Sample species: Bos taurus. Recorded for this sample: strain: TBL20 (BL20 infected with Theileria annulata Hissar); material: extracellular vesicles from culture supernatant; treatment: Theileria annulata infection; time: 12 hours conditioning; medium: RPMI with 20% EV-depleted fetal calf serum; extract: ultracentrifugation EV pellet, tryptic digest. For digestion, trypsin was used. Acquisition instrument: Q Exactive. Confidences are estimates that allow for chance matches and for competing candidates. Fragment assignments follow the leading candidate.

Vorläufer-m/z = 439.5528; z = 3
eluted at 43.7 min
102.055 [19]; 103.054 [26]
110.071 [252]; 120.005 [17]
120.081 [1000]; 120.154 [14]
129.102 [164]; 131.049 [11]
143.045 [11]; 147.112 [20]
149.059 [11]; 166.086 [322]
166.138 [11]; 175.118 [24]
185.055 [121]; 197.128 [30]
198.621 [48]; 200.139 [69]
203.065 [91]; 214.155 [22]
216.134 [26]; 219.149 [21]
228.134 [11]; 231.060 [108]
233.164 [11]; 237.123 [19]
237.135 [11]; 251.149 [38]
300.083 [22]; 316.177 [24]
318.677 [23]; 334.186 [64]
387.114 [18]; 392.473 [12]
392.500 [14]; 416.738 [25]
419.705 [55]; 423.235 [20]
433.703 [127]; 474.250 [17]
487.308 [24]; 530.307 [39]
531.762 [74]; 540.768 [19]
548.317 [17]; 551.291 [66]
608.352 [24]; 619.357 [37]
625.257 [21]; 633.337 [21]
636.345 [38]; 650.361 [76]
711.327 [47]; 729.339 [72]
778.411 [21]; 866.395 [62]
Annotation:
H immonium 110.071
F immonium 120.081
y1 166.086
int(PV) 197.128
a2 203.065
int(SK) 216.134
b2 231.060
y2 237.123
int(VH) 237.135
int(HL) 251.149
b3-H2O 300.083
int(PVH) 334.186
b4-H2O 387.114
int(HLTA) 423.235
b8++ 433.703
b10-H2O++ 531.762
b10++ 540.768
int(PVHLT) 548.317
int(PVHLTA) 619.357
b7-H2O 711.327
b7 729.339
b8 866.395
Proposed sequence: DDSSKPVHLTAF
Confidence: favoured
Precursor neutral mass: 1315.637 Da